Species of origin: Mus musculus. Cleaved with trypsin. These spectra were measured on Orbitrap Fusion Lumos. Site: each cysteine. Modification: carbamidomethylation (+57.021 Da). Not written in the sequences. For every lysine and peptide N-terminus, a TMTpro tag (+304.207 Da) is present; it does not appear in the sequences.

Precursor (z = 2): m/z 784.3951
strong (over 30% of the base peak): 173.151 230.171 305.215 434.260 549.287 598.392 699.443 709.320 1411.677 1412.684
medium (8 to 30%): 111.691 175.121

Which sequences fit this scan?
EDCCTKF
Match probability: 0.99

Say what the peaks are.
598.392: y2 | 699.443: y3 | 434.260: b1 | 549.287: b2 | 709.320: b3 | 305.215: whole tag

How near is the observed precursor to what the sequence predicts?
m/z (calc) = 784.3906; error = +5.7 ppm.

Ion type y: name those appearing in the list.
y2 and y3.